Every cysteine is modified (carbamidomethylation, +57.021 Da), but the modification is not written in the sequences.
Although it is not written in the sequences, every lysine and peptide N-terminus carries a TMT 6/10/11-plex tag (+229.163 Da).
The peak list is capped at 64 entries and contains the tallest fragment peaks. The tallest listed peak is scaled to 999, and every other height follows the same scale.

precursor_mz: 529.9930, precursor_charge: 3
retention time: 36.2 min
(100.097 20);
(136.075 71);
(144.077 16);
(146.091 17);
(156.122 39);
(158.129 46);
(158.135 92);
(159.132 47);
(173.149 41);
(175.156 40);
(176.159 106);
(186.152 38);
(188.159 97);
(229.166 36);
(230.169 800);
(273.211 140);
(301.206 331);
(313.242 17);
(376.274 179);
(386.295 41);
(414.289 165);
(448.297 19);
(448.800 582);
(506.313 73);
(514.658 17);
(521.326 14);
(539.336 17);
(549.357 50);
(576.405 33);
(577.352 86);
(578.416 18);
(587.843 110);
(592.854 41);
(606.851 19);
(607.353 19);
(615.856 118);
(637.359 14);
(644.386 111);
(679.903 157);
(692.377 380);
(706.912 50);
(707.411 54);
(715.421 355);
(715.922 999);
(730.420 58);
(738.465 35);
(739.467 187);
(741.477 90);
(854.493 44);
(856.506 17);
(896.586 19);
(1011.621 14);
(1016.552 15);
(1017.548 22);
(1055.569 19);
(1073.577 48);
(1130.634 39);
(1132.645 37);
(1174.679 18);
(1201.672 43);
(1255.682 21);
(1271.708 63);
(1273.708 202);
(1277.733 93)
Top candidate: ALYDYKK [very strong]
Mass error: -4.3 ppm | Bond coverage: 5 of 6 | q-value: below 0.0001 | Protein: Phosphatidylinositol 3-kinase regulatory subunit alpha (Pik3r1, P26450) | Location: 10-16
Identified fragments:
136.08 Imm-Y
230.17 intact tag
273.21 a1
301.21 b1
376.27 y1
386.30 a2
414.29 b2
448.80 y3++
506.31 y4++
549.36 a3
577.35 b3
587.84 y5++
606.85 b6++
607.35 b6++ iso1
644.39 y6++
692.38 b4
896.59 y3
1011.62 y4
1174.68 y5

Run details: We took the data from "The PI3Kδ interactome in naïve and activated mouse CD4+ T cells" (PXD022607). Organism: Mus musculus. Sample details: material: CD4+ T cell blasts; extract: streptavidin affinity purification; mixed: p110δ-AviTag vs control pull-down, unstimulated vs TCR-stimulated. The proteins were cleaved with trypsin. Instrument: Q Exactive Plus; fragmentation: HCD.